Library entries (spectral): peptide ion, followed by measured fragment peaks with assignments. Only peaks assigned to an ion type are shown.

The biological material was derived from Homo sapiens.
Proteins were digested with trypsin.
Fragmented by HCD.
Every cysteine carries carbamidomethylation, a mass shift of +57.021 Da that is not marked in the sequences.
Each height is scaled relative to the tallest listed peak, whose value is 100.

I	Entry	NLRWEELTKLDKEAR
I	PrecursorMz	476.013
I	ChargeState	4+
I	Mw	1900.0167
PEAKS
102.055;62(immonium E) 159.091;100(immonium W) 175.119;30(y1)
200.140;51(a2) 246.155;67(y2) 375.203;22(y3)
480.780;91(y8++) 537.323;69(y9++) 558.638;65(y13+++)
592.838;50(y10-H2O++) 596.332;25(y14+++) 596.665;49(y14+++ isotope)
601.837;58(y10++) 618.322;74(y5) 731.410;66(y6)
$$$$
Conf.: confident, 99%

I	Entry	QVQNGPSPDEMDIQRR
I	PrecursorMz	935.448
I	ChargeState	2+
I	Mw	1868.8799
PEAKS
101.071;16(a1) 112.087;7(immonium R-NH3) 175.119;64(y1)
185.091;5(internal PS) 200.139;25(a2) 210.123;13(b2-H2O)
211.108;10(b2-NH3) 228.134;12(b2) 243.108;6(internal QN)
300.130;5(internal QNG) 338.182;11(b3-H2O) 339.165;12(b3-NH3)
342.131;5(internal PDE) 356.193;7(b3) 442.251;7(y3-NH3)
452.224;7(b4-H2O) 509.247;5(b5-H2O) 510.232;15(b5-NH3)
555.336;13(y4-NH3) 572.362;42(y4) 580.279;6(y9++)
588.195;8(internal PDEMD) 670.364;7(y5-NH3) 672.318;5(y11++)
672.822;5(y11++ isotope) 700.833;8(y12++) 701.335;8(y12++ isotope)
757.858;6(y13++) 791.374;6(b8-NH3) 801.401;6(y6-NH3)
813.370;8(y14-NH3++) 813.869;9(y14-NH3++ isotope) 818.436;6(y6)
905.419;8(b9-H2O) 926.442;34(prec-H2O++) 926.936;100(prec-NH3++)
929.464;8(y7-H2O) 930.451;14(y7-NH3) 947.474;24(y7)
1045.470;5(y8-NH3) 1142.528;17(y9-NH3) 1326.610;7(y11-NH3)
1383.625;8(y12-NH3) 1497.665;5(y13-NH3)
$$$$
Conf.: confident, 99%